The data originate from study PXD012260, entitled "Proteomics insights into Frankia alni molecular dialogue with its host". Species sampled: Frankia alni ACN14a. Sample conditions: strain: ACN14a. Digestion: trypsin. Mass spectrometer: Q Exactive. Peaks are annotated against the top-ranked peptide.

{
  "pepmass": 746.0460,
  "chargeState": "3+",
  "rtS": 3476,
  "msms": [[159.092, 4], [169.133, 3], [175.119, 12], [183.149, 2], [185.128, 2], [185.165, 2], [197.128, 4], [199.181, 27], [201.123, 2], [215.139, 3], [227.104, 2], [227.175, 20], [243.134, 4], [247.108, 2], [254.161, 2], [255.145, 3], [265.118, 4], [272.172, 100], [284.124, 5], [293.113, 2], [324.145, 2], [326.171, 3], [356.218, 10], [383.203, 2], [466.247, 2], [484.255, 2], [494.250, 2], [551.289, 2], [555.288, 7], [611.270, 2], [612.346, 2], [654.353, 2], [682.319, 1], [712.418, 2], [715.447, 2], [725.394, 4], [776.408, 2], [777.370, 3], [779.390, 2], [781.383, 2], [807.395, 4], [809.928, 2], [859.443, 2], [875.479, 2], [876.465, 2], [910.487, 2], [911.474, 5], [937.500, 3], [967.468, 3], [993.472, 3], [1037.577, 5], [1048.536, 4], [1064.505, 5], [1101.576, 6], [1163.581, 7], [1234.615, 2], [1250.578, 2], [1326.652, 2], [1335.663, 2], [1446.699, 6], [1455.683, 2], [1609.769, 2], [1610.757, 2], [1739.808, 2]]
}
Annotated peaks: y1 +R 175.119 | y2 +P 272.172 | y5 +PAD 555.288 | y6 +V 654.353 | y7 +A 725.394 | y8 +W 911.474 | y9 +H 1048.536 | y10 +W 1234.615 | y11 +T 1335.663 | b2 +LL 227.175 | b3 +E 356.218 | y2-H2O 254.161 | y2-NH3 255.145 | a2 199.181 | int. PV-CO 169.133 | int. PV 197.128 | int. LE-CO 215.139 | int. LE 243.134 | int. EY-CO 265.118 | int. PAD 284.124 | int. EY 293.113 | int. WH 324.145 | int. PVWT 484.255 | int. HWAV 494.250 | int. WTWH 611.270 | int. PVWTWH 807.395 | immonium W 159.092
Match: LLEYPVWTWHWAVPADPR (secure)
Calculated monoisotopic mass: 2235.1265 Da
Precursor error: -4.6 ppm
Share of listed intensity explained: 72%
Backbone bonds with an ion: 11 of 17
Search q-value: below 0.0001
From protein: LmbE-like protein (FRAAL6435, Q0RBX2)
Protein positions: 175-192
Species: Frankia alni
Observed mass: 2235.116 Da
Residues the ladder does not order: Y4-W7, P14-D16